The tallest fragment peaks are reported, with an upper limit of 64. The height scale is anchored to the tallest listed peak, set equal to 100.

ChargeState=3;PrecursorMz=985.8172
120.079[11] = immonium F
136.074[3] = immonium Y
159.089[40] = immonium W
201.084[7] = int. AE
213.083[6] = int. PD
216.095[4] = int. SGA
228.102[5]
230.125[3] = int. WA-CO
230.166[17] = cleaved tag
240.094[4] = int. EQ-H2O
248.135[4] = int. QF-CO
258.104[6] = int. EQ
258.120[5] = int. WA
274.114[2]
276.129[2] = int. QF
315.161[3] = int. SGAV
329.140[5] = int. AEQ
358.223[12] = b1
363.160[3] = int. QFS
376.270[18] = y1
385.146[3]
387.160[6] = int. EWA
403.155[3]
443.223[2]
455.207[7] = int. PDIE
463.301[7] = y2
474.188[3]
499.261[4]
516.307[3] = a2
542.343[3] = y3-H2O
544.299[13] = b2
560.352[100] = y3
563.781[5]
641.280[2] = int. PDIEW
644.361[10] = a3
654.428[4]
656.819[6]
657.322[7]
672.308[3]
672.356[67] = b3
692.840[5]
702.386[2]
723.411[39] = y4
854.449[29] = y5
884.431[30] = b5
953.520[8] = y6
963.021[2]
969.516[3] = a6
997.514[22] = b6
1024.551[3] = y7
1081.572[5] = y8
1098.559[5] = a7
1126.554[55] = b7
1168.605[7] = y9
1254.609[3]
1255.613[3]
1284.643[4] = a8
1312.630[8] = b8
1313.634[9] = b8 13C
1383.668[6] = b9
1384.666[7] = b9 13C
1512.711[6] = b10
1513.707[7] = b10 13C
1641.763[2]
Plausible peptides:
  [+229.1629]-QWQPDIEWAEQFSGAVMYPSK[+229.1629]	99%
Calculated mass: 2954.4679 Da | Explained intensity: 91% | Cleavages seen: 18 of 20 | Protein's organism: Mus musculus | Observed mass: 2954.430 Da

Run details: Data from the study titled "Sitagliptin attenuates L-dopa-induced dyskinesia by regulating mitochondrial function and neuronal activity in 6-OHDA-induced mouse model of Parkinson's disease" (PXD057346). Taxon: Mus musculus. Sample conditions: run type: fraction series; material: striatum; mixed conditions: vehicle + L-dopa and sitagliptin + L-dopa; fraction: fraction 09. Protein digestion was performed with trypsin. Measured on Orbitrap Exploris 240 (HCD).